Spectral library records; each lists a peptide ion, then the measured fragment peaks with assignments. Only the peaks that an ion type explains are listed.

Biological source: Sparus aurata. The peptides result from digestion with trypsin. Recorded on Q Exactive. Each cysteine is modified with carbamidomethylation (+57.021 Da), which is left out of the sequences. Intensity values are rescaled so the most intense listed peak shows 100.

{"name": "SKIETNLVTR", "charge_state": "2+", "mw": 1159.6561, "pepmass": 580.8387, "mz_array": [84.045, 84.081, 86.097, 87.056, 102.055, 175.118, 198.123, 199.107, 216.134, 276.166, 311.207, 329.217, 375.235, 537.318, 602.359, 703.405, 814.437, 832.449, 945.532], "intensity_array": [15, 51, 100, 7, 17, 19, 12, 12, 73, 7, 17, 24, 6, 9, 10, 32, 7, 69, 80], "ion": ["immonium E-H2O", "immonium K-NH3", "immonium L/I", "immonium N", "immonium E", "y1", "b2-H2O", "b2-NH3", "b2", "y2", "b3-H2O", "b3", "y3", "y9++", "y5", "y6", "y7-H2O", "y7", "y8"]}
Estimated confidence: fairly confident

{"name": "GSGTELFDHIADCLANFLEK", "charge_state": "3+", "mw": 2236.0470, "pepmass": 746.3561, "mz_array": [184.071, 258.144, 276.155, 285.117, 389.239, 513.244, 536.307, 650.347, 715.855, 721.386, 903.439, 967.962, 994.498, 1109.523, 1180.559, 1293.646], "intensity_array": [47, 49, 33, 30, 45, 33, 34, 52, 36, 81, 30, 27, 48, 36, 100, 40], "ion": ["b3-H2O", "y2-H2O", "y2", "b4-H2O", "y3", "internal LFDH", "y4", "y5", "y12++", "y6", "y15++", "y16++", "y8", "y9", "y10", "y11"]}
Estimated confidence: confident

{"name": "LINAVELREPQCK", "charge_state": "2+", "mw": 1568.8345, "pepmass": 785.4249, "mz_array": [129.102, 130.086, 133.042, 147.112, 158.092, 186.086, 199.179, 226.117, 227.174, 228.133, 285.154, 299.169, 307.142, 341.217, 384.258, 398.237, 412.254, 511.322, 532.253, 579.797, 615.315, 643.284, 661.295, 663.824, 672.337, 728.879, 776.908, 817.395, 909.547, 930.478, 1010.592, 1038.592, 1059.518, 1158.587, 1229.624, 1235.706, 1263.699, 1326.637, 1343.666], "intensity_array": [30, 12, 8, 19, 14, 21, 100, 9, 37, 7, 12, 13, 40, 42, 10, 6, 26, 7, 34, 11, 8, 7, 7, 8, 65, 13, 9, 22, 10, 33, 9, 21, 62, 37, 27, 10, 20, 7, 61], "ion": ["y1-H2O", "y1-NH3", "immonium C(cam)", "y1", "internal NA-CO", "internal NA", "a2", "internal PQ", "b2", "internal IN", "internal NAV", "internal INA", "y2", "b3", "a4", "internal INAV", "b4", "b5", "y4", "y9++", "y10++", "y5-H2O", "y5", "y11-NH3++", "y11++", "y12++", "precursor-NH3++", "y6", "b8", "y7", "a9", "b9", "y8", "y9", "y10", "a11", "b11", "y11-NH3", "y11"]}
Estimated confidence: confident

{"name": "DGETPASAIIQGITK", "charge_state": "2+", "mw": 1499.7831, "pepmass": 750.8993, "mz_array": [129.102, 130.086, 141.101, 145.060, 147.112, 169.096, 171.112, 173.055, 187.070, 199.106, 213.086, 231.096, 248.159, 256.127, 270.107, 272.158, 274.102, 284.086, 288.117, 299.169, 302.096, 327.164, 385.133, 403.143, 412.253, 418.263, 440.248, 529.294, 540.821, 546.321, 549.826, 553.332, 600.349, 659.404, 741.889, 772.488, 843.525, 930.556, 1001.592, 1098.644, 1199.691], "intensity_array": [12, 6, 17, 7, 12, 19, 5, 31, 11, 5, 18, 17, 19, 11, 5, 4, 10, 10, 8, 6, 52, 14, 17, 28, 8, 19, 15, 7, 9, 21, 37, 7, 12, 31, 6, 21, 17, 38, 21, 100, 7], "ion": ["y1-H2O", "y1-NH3", "internal PA-CO", "a2", "y1", "internal PA", "internal GI", "b2", "internal GE", "internal TP", "internal ET-H2O", "internal ET", "y2", "internal PAS", "internal GET-H2O", "internal SAI", "a3", "b3-H2O", "internal GET", "internal IQG", "b3", "internal PASA", "b4-H2O", "b4", "internal IIQG", "y4", "internal PASAI", "y5-NH3", "y11-H2O++", "y5", "y11++", "internal PASAII", "y12++", "y6", "precursor-H2O++", "y7", "y8", "y9", "y10", "y11", "y12"]}
Estimated confidence: confident